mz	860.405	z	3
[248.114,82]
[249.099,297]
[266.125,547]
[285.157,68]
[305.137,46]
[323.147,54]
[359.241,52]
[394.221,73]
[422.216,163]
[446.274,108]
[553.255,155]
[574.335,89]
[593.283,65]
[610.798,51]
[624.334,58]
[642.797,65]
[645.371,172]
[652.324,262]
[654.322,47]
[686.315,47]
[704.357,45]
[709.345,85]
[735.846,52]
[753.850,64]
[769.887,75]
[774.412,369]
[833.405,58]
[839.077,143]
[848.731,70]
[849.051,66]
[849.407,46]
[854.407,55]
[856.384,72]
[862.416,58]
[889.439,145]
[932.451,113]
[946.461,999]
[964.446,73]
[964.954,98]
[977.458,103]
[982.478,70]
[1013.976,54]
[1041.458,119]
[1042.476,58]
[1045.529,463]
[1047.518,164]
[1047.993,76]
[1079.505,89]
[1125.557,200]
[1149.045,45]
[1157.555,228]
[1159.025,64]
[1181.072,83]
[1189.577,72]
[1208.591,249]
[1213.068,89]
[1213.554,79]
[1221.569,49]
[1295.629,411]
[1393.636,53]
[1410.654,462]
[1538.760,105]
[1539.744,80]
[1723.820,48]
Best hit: HQGVMVGM(ox)GQKDSYVGDEAQSK(prop)R
Reliability: fairly high
Molecular formula: C106H171N33O38S2
Theoretical neutral mass: 2578.1904 Da
Matched intensity: 83%
Cleavages seen: 20 of 22
Order not fixed by the main ion series: G9-Q10, K22-R23
Marked peaks: b2-18 248.11 | b2-17 249.10 | b2 266.13 | QGV internal 285.16 | b3-18 305.14 | b3 323.15 | y2 359.24 | a4 394.22 | b4 422.22 | y3 446.27 | b5 553.26 | y4 574.34 | a6 624.33 | b12(2+) 642.80 | y5 645.37 | b6 652.32 | b13(2+) 686.32 | b7 709.35 | y13(2+) 769.89 | y6 774.41 | p-64(3+) 839.08 | b9-64 849.41 | p-18(3+) 854.41 | b8 856.38 | y15(2+) 862.42 | y7 889.44 | y17-64(2+) 932.45 | y8 946.46 | y17(2+) 964.45 | y17(2+) 13C 964.95 | y18(2+) 1013.98 | b10 1041.46 | y9 1045.53 | y19(2+) 1079.51 | y21-17(2+) 1149.05 | y21(2+) 1157.56 | y22-64(2+) 1189.58 | y10 1208.59 | y22-17(2+) 1213.07 | y22(2+) 1221.57 | y11 1295.63 | y12-17 1393.64 | y12 1410.65 | y13 1538.76 | y15 1723.82

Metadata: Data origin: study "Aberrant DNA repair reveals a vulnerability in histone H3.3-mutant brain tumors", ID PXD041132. Species sampled: Homo sapiens. Sample details: strain: U2OS; material: cells (histone gel bands from total extract). Digestion: trypsin. Instrument: Q Exactive HF, HCD.